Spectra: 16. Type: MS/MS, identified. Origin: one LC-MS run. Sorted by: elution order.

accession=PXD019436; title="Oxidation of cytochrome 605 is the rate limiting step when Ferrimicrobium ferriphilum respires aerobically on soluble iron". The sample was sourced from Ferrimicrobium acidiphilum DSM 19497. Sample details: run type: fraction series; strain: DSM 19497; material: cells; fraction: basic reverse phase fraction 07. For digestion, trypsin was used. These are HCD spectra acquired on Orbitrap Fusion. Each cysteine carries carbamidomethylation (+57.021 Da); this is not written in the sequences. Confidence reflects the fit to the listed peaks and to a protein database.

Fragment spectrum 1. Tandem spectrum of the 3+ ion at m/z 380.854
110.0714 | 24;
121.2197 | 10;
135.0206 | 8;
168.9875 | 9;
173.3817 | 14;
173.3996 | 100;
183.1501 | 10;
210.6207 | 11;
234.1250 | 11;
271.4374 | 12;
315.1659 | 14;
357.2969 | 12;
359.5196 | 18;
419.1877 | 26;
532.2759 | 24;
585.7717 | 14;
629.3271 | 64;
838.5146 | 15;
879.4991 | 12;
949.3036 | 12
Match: M(ox)NLHPLEDR
Match confidence: good
Molecular formula: C47H77N15O16S
Backbone bonds with an ion: 3 of 8
Protein match: Co-chaperonin GroES (groS1, A0A0D8FX15)
Location: 1-9
Species: Ferrimicrobium acidiphilum
Interpreted peaks:
- 110.07: imm H
- 315.17: y5 2+
- 359.52: parent-CH4SO 3+
- 419.19: y3
- 532.28: y4
- 629.33: y5

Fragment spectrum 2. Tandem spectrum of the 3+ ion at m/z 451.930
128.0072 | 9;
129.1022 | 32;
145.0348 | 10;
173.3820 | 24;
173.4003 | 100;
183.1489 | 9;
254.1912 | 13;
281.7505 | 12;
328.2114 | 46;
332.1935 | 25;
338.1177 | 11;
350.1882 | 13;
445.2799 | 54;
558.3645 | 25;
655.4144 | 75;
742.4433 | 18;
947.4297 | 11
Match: VKSPAESPLIGQK
Match confidence: good
Molecular formula: C60H104N16O19
Backbone bonds with an ion: 5 of 12
Protein match: DUF2029 domain-containing protein (FEAC_18350, A0A0D8FT68)
Location: 327-339
Species: Ferrimicrobium acidiphilum
Interpreted peaks:
- 129.10: y1-H2O
- 328.21: y6 2+
- 332.19: y3
- 350.19: b7 2+
- 445.28: y4
- 558.36: y5
- 655.41: y6
- 742.44: y7

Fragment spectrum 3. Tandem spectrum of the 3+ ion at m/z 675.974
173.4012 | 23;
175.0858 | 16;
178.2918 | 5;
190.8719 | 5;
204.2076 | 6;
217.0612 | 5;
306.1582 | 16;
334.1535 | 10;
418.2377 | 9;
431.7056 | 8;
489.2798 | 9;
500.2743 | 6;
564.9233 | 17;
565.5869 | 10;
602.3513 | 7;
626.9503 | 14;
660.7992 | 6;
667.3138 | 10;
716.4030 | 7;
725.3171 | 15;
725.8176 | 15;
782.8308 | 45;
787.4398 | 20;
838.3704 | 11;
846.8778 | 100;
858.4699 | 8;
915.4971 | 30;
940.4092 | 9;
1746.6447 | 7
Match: FWKDENTQDESEWRR
Match confidence: good
Molecular formula: C88H124N26O30
Backbone bonds with an ion: 6 of 14
Protein match: Crotonyl-CoA reductase (ccr, A0A0D8FTF6)
Location: 284-298
Species: Ferrimicrobium acidiphilum
Interpreted peaks:
- 306.16: a2
- 334.15: b2
- 431.71: y6 2+
- 500.27: y3-NH3
- 564.92: y13 3+
- 626.95: y14 3+
- 660.80: y10 2+
- 725.32: y11 2+
- 725.82: y11 2+ M+1
- 782.83: y12 2+
- 838.37: y13-NH3 2+
- 846.88: y13 2+

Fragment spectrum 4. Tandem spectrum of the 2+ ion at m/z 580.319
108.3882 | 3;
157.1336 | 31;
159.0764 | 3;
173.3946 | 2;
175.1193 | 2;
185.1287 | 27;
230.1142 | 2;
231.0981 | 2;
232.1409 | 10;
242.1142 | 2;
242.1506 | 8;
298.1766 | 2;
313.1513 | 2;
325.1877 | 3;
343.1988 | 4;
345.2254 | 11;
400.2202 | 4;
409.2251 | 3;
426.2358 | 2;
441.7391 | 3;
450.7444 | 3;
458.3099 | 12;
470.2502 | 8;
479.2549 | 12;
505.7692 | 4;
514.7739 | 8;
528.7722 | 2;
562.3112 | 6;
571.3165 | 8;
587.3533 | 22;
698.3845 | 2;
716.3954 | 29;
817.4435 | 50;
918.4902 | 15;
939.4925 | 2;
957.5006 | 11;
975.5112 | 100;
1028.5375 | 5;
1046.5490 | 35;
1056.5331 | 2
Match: LAGTTEEILGR
Match confidence: firm
Molecular formula: C49H86N14O18
Backbone bonds with an ion: 10 of 10
Protein match: L-glyceraldehyde 3-phosphate reductase (gpr3, A0A0D8FSN1)
Location: 63-73
Species: Ferrimicrobium acidiphilum
Interpreted peaks:
- 157.13: a2
- 159.08: int. GT
- 175.12: y1
- 185.13: b2
- 230.11: int. AGT
- 231.10: int. TE
- 232.14: y2
- 242.15: b3
- 325.19: b4-H2O
- 343.20: b4
- 345.23: y3
- 400.22: y7-H2O 2+
- 409.23: y7 2+
- 426.24: b5-H2O
- 450.74: y8-H2O 2+
- 458.31: y4
- 479.25: y9-H2O 2+
- 514.77: y10-H2O 2+
- 571.32: parent-H2O 2+
- 587.35: y5
- 698.38: y6-H2O
- 716.40: y6
- 817.44: y7
- 918.49: y8
- 957.50: y9-H2O
- 975.51: y9
- 1028.54: y10-H2O
- 1046.55: y10

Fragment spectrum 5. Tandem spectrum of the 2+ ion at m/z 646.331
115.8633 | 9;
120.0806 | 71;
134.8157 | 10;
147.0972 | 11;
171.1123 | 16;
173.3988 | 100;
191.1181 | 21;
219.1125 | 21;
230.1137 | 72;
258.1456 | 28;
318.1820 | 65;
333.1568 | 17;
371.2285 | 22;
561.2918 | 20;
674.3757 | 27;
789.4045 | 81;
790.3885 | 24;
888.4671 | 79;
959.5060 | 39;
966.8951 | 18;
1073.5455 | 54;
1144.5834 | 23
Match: FANAVDILDEGK
Match confidence: firm
Molecular formula: C57H90N14O20
Backbone bonds with an ion: 7 of 11
Protein match: Hydroxyacylglutathione hydrolase (gloB1, A0A0D8FVL8)
Location: 225-236
Species: Ferrimicrobium acidiphilum
Interpreted peaks:
- 120.08: imm F
- 171.11: int. AV
- 191.12: a2
- 219.11: b2
- 333.16: b3
- 561.29: y5
- 674.38: y6
- 789.40: y7
- 888.47: y8
- 959.51: y9
- 1073.55: y10
- 1144.58: y11

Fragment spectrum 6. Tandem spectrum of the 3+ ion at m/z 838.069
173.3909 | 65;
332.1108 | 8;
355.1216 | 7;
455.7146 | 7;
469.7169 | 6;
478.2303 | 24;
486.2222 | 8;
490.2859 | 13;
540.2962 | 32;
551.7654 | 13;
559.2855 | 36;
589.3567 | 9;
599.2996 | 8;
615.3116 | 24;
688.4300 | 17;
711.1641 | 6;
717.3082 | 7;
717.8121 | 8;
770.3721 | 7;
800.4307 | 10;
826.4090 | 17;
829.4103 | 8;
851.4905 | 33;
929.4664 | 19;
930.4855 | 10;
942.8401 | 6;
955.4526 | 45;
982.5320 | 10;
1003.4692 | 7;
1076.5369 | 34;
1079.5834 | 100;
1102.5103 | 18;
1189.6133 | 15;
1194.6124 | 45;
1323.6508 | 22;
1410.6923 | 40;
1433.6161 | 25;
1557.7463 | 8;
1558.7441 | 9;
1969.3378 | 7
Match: SGIKNDPNEFSEDPMYVVELTK
Match confidence: firm
Molecular formula: C110H170N26O39S
Backbone bonds with an ion: 12 of 21
Protein match: Type I restriction enzyme EcoKI subunit R (FEAC_19760, A0A0D8FT05)
Location: 1544-1565
Species: Ferrimicrobium acidiphilum
Interpreted peaks:
- 332.11: int. SED
- 469.72: b9-NH3 2+
- 478.23: b9 2+
- 490.29: y4
- 540.30: y9 2+
- 551.77: b10 2+
- 589.36: y5
- 615.31: b6
- 688.43: y6
- 717.31: b13 2+
- 717.81: b13 2+ M+1
- 770.37: y13-H2O 2+
- 826.41: b8
- 851.49: y7
- 955.45: b9
- 982.53: y8
- 1079.58: y9
- 1102.51: b10
- 1194.61: y10
- 1323.65: y11
- 1410.69: y12
- 1433.62: b13
- 1557.75: y13
- 1558.74: y13 M+1

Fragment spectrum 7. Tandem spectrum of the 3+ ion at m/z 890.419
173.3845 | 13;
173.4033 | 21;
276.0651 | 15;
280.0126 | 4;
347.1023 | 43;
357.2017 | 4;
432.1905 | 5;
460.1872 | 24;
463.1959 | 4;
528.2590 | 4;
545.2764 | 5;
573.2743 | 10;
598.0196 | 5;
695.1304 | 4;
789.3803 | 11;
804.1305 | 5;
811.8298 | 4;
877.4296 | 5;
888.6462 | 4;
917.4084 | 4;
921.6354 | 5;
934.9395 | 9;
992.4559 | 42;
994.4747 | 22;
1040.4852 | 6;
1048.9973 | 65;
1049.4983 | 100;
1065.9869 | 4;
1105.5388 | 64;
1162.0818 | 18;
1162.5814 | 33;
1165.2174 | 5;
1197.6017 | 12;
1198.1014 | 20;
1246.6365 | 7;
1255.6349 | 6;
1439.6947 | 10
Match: CDALLLDDNSISETKPYMEIGER
Match confidence: good
Molecular formula: C112H181N29O42S2
Backbone bonds with an ion: 9 of 22
Protein match: FeS cluster assembly protein SufB (sufB, A0A0D8FY05)
Location: 376-398
Species: Ferrimicrobium acidiphilum
Interpreted peaks:
- 276.07: b2
- 347.10: b3
- 432.19: a4
- 460.19: b4
- 545.28: a5
- 573.27: b5
- 877.43: y15 2+
- 934.94: y16 2+
- 992.46: y17 2+
- 994.47: y8
- 1040.49: y18-NH3 2+
- 1049.00: y18 2+
- 1049.50: y18 2+ M+1
- 1105.54: y19 2+
- 1162.08: y20 2+
- 1162.58: y20 2+ M+1
- 1197.60: y21 2+
- 1198.10: y21 2+ M+1
- 1439.69: y12

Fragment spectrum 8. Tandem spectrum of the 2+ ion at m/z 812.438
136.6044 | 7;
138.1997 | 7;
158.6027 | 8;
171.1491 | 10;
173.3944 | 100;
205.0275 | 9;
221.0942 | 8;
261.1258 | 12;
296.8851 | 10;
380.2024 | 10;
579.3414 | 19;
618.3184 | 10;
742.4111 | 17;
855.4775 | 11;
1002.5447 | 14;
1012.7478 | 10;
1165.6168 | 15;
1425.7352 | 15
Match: VVPYYFLYPHIGR
Match confidence: firm
Molecular formula: C82H114N18O17
Backbone bonds with an ion: 6 of 12
Protein match: Uncharacterized protein (FEAC_13880, A0A0D8FUV0)
Location: 210-222
Species: Ferrimicrobium acidiphilum
Interpreted peaks:
- 171.15: a2
- 579.34: y5
- 742.41: y6
- 855.48: y7
- 1002.54: y8
- 1165.62: y9
- 1425.74: y11

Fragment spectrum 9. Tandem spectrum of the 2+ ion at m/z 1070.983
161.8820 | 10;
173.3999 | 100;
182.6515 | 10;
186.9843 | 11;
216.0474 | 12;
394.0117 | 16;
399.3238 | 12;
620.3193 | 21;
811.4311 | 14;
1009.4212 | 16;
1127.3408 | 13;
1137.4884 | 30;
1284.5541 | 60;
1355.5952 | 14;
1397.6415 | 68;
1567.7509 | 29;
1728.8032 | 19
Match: DGVAACGIIFEDSADGTTWR
Match confidence: good
Molecular formula: C91H137N25O33S
Backbone bonds with an ion: 5 of 19
Protein match: Cysteine--tRNA ligase (cysS1, A0A0D8FWK9)
Location: 359-378
Species: Ferrimicrobium acidiphilum
Interpreted peaks:
- 620.32: y5
- 1137.49: y10
- 1284.55: y11
- 1397.64: y12
- 1567.75: y14

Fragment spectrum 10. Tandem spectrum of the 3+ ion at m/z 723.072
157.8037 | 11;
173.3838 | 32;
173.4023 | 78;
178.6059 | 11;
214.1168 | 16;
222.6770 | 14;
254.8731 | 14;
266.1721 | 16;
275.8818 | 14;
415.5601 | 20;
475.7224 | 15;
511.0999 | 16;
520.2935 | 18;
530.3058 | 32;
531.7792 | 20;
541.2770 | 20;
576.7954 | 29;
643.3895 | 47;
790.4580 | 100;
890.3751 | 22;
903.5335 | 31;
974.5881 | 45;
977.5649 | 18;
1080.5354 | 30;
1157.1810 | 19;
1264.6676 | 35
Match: LTANLNHTNTLAIFINQLR
Match confidence: good
Molecular formula: C96H159N29O28
Backbone bonds with an ion: 6 of 18
Protein match: Protein RecA (recA, A0A0D8FYH6)
Location: 175-193
Species: Ferrimicrobium acidiphilum
Interpreted peaks:
- 530.31: y4
- 643.39: y5
- 790.46: y6
- 974.59: y8
- 1080.54: b10
- 1264.67: b12

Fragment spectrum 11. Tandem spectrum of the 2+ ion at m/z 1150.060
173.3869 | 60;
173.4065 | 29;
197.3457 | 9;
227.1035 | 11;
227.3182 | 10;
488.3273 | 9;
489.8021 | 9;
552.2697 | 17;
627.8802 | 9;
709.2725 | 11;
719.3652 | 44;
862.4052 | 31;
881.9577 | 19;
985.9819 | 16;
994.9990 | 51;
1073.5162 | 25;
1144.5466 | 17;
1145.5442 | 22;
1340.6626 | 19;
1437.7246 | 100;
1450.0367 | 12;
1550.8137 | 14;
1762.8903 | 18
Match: YFPEPDLPPVAPDSDLIEER
Match confidence: good
Molecular formula: C105H155N23O35
Backbone bonds with an ion: 7 of 19
Protein match: Aspartyl/glutamyl-tRNA(Asn/Gln) amidotransferase subunit B (gatB, A0A0D8FYL8)
Location: 283-302
Species: Ferrimicrobium acidiphilum
Interpreted peaks:
- 227.10: int. PE
- 552.27: int. PEPDL
- 719.37: y13 2+
- 862.41: b7
- 881.96: y16 2+
- 985.98: y18-H2O 2+
- 995.00: y18 2+
- 1073.52: y9
- 1144.55: y10
- 1145.54: y10 M+1
- 1340.66: y12
- 1437.72: y13
- 1550.81: y14
- 1762.89: y16

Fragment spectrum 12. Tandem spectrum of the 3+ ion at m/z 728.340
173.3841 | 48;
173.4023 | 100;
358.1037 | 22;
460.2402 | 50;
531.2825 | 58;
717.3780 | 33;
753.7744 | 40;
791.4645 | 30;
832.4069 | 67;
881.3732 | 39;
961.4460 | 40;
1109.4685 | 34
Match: DIAADM(ox)TFLDLEDSVAPSEK
Match confidence: good
Molecular formula: C93H147N21O37S
Backbone bonds with an ion: 7 of 19
Protein match: Malyl-CoA lyase (mcl1, A0A0D8FWP4)
Location: 29-48
Species: Ferrimicrobium acidiphilum
Interpreted peaks:
- 460.24: y4
- 531.28: y5
- 717.38: y7
- 832.41: y8
- 881.37: b8
- 961.45: y9
- 1109.47: b10

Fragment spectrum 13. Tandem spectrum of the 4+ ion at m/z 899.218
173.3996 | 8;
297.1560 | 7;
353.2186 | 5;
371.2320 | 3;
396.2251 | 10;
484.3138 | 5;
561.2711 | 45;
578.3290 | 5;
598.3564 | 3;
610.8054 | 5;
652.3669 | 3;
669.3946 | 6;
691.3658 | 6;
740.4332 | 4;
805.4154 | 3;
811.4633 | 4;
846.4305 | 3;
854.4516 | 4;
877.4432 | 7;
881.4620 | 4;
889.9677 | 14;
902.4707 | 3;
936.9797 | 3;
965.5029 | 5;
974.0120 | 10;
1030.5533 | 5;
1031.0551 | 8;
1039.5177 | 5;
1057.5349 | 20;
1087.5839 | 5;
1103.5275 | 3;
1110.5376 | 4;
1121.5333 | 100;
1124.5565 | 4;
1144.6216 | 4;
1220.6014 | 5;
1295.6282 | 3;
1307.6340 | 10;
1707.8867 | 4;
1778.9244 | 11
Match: AVSLLNAAAGNGIAHTM(ox)VAPALNLSVPM(ox)WGLSGTEK
Match confidence: good
Molecular formula: C157H257N43O49S2
Backbone bonds with an ion: 16 of 35
Protein match: Uncharacterized protein (FEAC_24950, A0A0D8FU75)
Location: 127-162
Species: Ferrimicrobium acidiphilum
Interpreted peaks:
- 353.22: b4-H2O
- 371.23: b4
- 396.23: int. PALN
- 484.31: b5
- 561.27: y10 2+
- 598.36: b6
- 610.81: y11 2+
- 652.37: b7-NH3
- 669.39: b7
- 691.37: y7
- 740.43: b8
- 811.46: b9
- 854.45: b18 2+
- 877.44: y8
- 881.46: b19-NH3 2+
- 889.97: b19 2+
- 965.50: b11-NH3
- 974.01: b21 2+
- 1030.55: b22 2+
- 1031.06: b22 2+ M+1
- 1057.53: y10-CH4SO
- 1087.58: b23 2+
- 1103.53: y10-H2O
- 1121.53: y10
- 1220.60: y11
- 1307.63: y12
- 1707.89: b18
- 1778.92: b19

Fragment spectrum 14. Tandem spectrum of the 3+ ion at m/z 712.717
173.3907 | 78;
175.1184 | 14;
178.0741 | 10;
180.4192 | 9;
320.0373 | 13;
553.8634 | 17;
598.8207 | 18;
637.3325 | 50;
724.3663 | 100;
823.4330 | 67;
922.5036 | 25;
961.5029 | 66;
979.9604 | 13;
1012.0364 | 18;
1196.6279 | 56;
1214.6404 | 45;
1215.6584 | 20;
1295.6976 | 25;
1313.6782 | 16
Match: LTYALISHDLSVVSYLADR
Match confidence: good
Molecular formula: C97H154N24O30
Backbone bonds with an ion: 7 of 18
Protein match: Glutathione import ATP-binding protein GsiA (gsiA1, A0A0D8FYT6)
Location: 546-564
Species: Ferrimicrobium acidiphilum
Interpreted peaks:
- 175.12: y1
- 598.82: b11-H2O 2+
- 637.33: y5
- 724.37: y6
- 823.43: y7
- 922.50: y8
- 961.50: y17 2+
- 1012.04: y18 2+
- 1196.63: b11-H2O
- 1214.64: b11
- 1295.70: b12-H2O

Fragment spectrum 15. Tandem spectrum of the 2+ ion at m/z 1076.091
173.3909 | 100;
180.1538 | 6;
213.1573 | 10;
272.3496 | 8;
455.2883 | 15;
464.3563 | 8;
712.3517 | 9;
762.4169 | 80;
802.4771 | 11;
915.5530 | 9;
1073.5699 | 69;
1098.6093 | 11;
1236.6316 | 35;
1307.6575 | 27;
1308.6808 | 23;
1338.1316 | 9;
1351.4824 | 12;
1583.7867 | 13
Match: LIEVLYLAYPVDPGAAFTAK
Match confidence: good
Molecular formula: C104H159N21O28
Backbone bonds with an ion: 6 of 19
Protein match: Helix-turn-helix domain protein (FEAC_27780, A0A0D8FQS2)
Location: 183-202
Species: Ferrimicrobium acidiphilum
Interpreted peaks:
- 455.29: b4
- 762.42: y8
- 915.55: b8
- 1073.57: y11
- 1236.63: y12
- 1307.66: y13
- 1583.79: y15

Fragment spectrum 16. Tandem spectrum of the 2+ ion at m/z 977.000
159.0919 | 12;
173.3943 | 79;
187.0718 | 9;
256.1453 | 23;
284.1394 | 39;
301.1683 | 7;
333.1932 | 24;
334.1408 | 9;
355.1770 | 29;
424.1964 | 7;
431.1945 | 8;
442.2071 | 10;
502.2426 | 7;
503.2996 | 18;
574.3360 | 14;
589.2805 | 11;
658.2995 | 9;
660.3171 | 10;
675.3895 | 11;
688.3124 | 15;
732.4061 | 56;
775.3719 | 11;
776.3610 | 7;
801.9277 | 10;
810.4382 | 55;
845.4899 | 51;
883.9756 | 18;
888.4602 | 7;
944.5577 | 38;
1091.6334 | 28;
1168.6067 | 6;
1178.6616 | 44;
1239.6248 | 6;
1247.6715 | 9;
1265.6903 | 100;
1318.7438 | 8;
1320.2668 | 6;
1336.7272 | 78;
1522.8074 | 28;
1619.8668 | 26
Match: GEFPWASSFVLGTAGLWK
Match confidence: firm
Molecular formula: C95H133N21O24
Backbone bonds with an ion: 14 of 17
Protein match: Putative NADP-dependent oxidoreductase YfmJ (yfmJ, A0A0D8FYT8)
Location: 92-109
Species: Ferrimicrobium acidiphilum
Interpreted peaks:
- 159.09: imm W
- 187.07: b2
- 256.15: int. PW-CO
- 284.14: int. PW
- 333.19: y2
- 334.14: b3
- 355.18: int. PWA
- 431.19: b4
- 442.21: int. PWAS
- 502.24: int. FPWA
- 503.30: y4
- 574.34: y5
- 660.32: a6
- 675.39: y6
- 688.31: b6
- 732.41: y7
- 801.93: y15-NH3 2+
- 810.44: y15 2+
- 845.49: y8
- 883.98: y16 2+
- 944.56: y9
- 1091.63: y10
- 1178.66: y11
- 1247.67: y12-H2O
- 1265.69: y12
- 1336.73: y13
- 1522.81: y14
- 1619.87: y15